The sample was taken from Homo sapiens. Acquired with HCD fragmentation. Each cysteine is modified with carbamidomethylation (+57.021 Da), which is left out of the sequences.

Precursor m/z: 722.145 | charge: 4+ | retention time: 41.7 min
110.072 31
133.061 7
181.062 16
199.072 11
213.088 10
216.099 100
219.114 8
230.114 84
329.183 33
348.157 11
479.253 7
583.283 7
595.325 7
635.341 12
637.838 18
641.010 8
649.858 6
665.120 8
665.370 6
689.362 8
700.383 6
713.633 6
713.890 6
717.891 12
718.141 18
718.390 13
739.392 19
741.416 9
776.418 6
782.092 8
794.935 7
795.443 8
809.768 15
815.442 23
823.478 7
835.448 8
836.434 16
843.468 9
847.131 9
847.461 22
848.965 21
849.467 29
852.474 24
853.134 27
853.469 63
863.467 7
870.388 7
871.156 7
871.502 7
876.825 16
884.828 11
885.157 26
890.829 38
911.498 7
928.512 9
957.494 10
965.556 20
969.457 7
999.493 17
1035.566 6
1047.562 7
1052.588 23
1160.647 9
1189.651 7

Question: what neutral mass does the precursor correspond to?
Evaluating 4 × (m/z − 1.00728) gives 2884.551 Da.

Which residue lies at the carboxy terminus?
N, that is, asparagine.

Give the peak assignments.
133.061	y1
230.114	y2
583.283	y5
739.392	y6
852.474	y7
965.556	y8
1052.588	y9
1189.651	y10
595.325	y10^2
794.935	y14^2
863.467	y15^2
815.442	y21^3
853.134	y22^3
890.829	y23^3
700.383	y24^4
216.099	b2
329.183	b3
1047.562	b9
1160.647	b10
848.965	b15^2
641.010	b17^3
843.468	b22^3
213.088	y2-NH3
835.448	y7-NH3
1035.566	y9-NH3
911.498	y16-NH3^2
199.072	b2-NH3
776.418	b14-NH3^2
717.891	precursor-NH3^4
110.072	immonium H
718.141	precursor-NH3^4 M+1
718.390	precursor-NH3^4 M+2
795.443	y14^2 M+1
849.467	b15^2 M+1
853.469	y22^3 M+1

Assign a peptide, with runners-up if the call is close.
SQLLTGRYQIHTGLQHSIIRPQQPN
Estimated confidence: 99%
Other possibilities: -